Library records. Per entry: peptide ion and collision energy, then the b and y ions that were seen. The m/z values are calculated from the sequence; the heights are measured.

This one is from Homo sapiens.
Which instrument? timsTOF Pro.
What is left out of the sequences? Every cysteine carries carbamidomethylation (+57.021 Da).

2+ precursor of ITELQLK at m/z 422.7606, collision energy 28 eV
630.382 : 100 (y5); 501.340 : 78 (y4); 260.197 : 68 (y2); 388.255 : 68 (y3); 344.182 : 67 (b3); 585.324 : 65 (b5)
215.139 : 62 (b2); 731.430 : 54 (y6)

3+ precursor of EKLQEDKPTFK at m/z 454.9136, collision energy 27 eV
496.756 : 100 (y8++); 492.282 : 85 (y4); 553.298 : 83 (y9++); 617.346 : 81 (y10++); 864.446 : 78 (y7); 735.404 : 72 (y6)
395.229 : 69 (y3)

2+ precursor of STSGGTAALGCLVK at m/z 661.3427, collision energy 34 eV
760.439 : 100 (y7); 831.476 : 75 (y8); 689.401 : 68 (y6); 576.317 : 63 (y5); 1046.566 : 41 (y11); 932.523 : 38 (y9)
1133.598 : 32 (y12); 989.545 : 30 (y10); 562.247 : 15 (b7); 633.284 : 13 (b8); 491.210 : 10 (b6); 359.265 : 10 (y3)
390.162 : 6 (b5); 246.181 : 5 (y2); 519.296 : 5 (y4); 746.368 : 5 (b9); 276.119 : 4 (b3); 333.140 : 4 (b4)
1076.504 : 3 (b12); 963.420 : 3 (b11); 1175.573 : 2 (b13); 803.389 : 2 (b10)

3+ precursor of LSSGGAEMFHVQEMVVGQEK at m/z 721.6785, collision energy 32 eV
981.956 : 100 (y18++); 845.900 : 73 (y14++); 461.235 : 63 (y4); 659.372 : 61 (y6); 1025.472 : 60 (y19++); 1017.446 : 59 (b10)
919.455 : 59 (y8); 938.440 : 58 (y17++); 642.324 : 49 (y11++); 1283.641 : 39 (y11)

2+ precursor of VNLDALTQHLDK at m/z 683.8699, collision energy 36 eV
741.389 : 100 (y6); 1040.537 : 76 (y9); 854.473 : 63 (y7); 925.510 : 63 (y8); 512.283 : 41 (y4); 1153.621 : 37 (y10)
327.203 : 36 (b3); 375.224 : 35 (y3); 640.341 : 31 (y5); 262.140 : 29 (y2); 513.267 : 25 (b5); 1267.664 : 21 (y11)
214.119 : 20 (b2); 626.351 : 20 (b6); 855.457 : 20 (b8); 727.398 : 17 (b7); 1105.600 : 14 (b10); 992.516 : 13 (b9)
1220.627 : 11 (b11); 442.230 : 10 (b4)

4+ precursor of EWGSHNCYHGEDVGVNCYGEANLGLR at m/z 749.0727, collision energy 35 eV
829.453 : 100 (y8); 643.389 : 63 (y6); 814.813 : 44 (b14++); 572.352 : 43 (y5); 1266.590 : 36 (y11); 496.762 : 35 (y9++)
576.777 : 35 (y10++); 772.431 : 32 (y7); 864.347 : 29 (b15++); 458.309 : 27 (y4); 786.302 : 26 (b13++); 345.224 : 26 (y3)
1001.384 : 25 (b17++); 980.453 : 23 (y18++); 586.222 : 22 (b9++); 1034.379 : 22 (b8); 736.768 : 21 (b12++); 921.368 : 20 (b16++)
1152.547 : 19 (y10); 597.242 : 16 (b5); 992.516 : 14 (y9); 679.254 : 10 (b11++); 871.315 : 9 (b7)

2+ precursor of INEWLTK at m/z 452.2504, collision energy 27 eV
790.409 : 100 (y6); 361.245 : 69 (y3); 676.366 : 60 (y5); 547.324 : 38 (y4); 543.256 : 36 (b4); 357.177 : 34 (b3)
248.160 : 27 (y2); 757.388 : 24 (b6); 656.340 : 21 (b5)

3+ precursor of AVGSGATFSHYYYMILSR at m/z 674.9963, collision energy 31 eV
926.938 : 100 (y16++); 740.358 : 68 (y11++); 790.882 : 55 (y12++); 854.911 : 49 (y14++); 1332.641 : 49 (y10); 782.423 : 43 (y6)
1245.609 : 41 (y9); 826.401 : 40 (y13++); 976.472 : 37 (y17++); 315.166 : 36 (b4); 488.319 : 29 (y4); 898.427 : 25 (y15++)
945.486 : 23 (y7); 1108.550 : 16 (y8)

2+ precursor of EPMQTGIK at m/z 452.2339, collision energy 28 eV
677.365 : 100 (y6); 546.325 : 65 (y5); 418.266 : 61 (y4); 260.197 : 42 (y2); 774.418 : 35 (y7); 587.249 : 34 (b5)
317.218 : 31 (y3)

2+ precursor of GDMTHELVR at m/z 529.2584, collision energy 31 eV
516.314 : 100 (y4); 387.271 : 93 (y3); 784.329 : 88 (b7); 754.421 : 60 (y6); 671.245 : 60 (b6); 885.461 : 52 (y7)
653.373 : 37 (y5); 883.398 : 37 (b8)

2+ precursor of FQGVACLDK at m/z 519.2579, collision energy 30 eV
606.292 : 100 (y5); 762.381 : 67 (y7); 375.224 : 44 (y3); 890.440 : 42 (y8); 503.261 : 36 (b5); 705.360 : 31 (y6)
432.224 : 18 (b4); 535.254 : 18 (y4)

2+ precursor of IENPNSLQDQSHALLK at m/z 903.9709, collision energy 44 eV
373.281 : 100 (y3); 454.230 : 98 (b4); 1564.808 : 86 (y14); 896.447 : 79 (b8); 1239.669 : 73 (y11); 581.377 : 72 (y5)
1152.637 : 69 (y10); 568.273 : 64 (b5); 444.318 : 62 (y4); 796.468 : 58 (y7); 768.389 : 57 (b7); 1353.712 : 57 (y12)
668.409 : 47 (y6); 911.495 : 44 (y8); 1039.553 : 44 (y9); 655.305 : 40 (b6); 1139.533 : 24 (b10)